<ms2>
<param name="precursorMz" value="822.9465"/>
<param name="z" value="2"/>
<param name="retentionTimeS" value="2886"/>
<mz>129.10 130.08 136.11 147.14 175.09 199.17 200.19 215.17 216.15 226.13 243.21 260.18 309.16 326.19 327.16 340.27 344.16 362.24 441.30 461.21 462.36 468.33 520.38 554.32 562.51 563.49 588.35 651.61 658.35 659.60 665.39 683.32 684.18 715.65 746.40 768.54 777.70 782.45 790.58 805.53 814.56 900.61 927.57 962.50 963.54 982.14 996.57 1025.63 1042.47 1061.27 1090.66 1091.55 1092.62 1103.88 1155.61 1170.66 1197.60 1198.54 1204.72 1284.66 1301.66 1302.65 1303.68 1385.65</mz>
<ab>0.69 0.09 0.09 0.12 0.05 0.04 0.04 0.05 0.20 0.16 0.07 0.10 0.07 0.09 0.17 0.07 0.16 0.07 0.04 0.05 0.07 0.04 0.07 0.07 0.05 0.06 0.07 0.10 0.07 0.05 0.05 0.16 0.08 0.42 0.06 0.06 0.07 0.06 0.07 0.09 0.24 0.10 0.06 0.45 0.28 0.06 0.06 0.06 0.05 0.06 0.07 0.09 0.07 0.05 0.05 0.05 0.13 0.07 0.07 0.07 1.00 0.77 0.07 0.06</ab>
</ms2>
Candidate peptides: {"TNKPLEPESEFIIK": 0.99}
Modified residues: none
Chemical formula: C75H121N17O24
Theoretical neutral mass: 1643.8770 Da
Precursor mass error: +0.9 ppm
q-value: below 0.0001
Organism: Mus musculus
Observed mass: 1643.878 Da
Stretches of unproven order: T1-N2, P7-S9, F11-I12
Peak annotations: 129.10 is y1-H2O, 147.14 is y1, 199.17 is b2-NH3, 216.15 is b2, 243.21 is y2-NH3, 260.18 is y2, 326.19 is b3-H2O, 327.16 is b3-NH3, 344.16 is b3, 441.30 is b4, 520.38 is y4, 554.32 is b5, 651.61 is y11^2, 665.39 is b6-H2O, 683.32 is b6, 684.18 is b6+i, 715.65 is y12^2, 962.50 is y8, 963.54 is y8+i, 996.57 is b9, 1091.55 is y9, 1092.62 is y9+i, 1204.72 is y10, 1284.66 is y11-NH3, 1301.66 is y11, 1302.65 is y11+i, 1385.65 is b12

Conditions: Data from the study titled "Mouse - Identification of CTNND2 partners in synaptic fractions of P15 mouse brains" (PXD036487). Derived from Mus musculus. Recorded for this sample: strain: Swiss; material: brain synaptic membrane fraction; time: postnatal day 15. Cleavage enzyme: trypsin. Spectra from Orbitrap Fusion, fragmentation method HCD. MS2 resolution: low (0.5 m/z tolerance).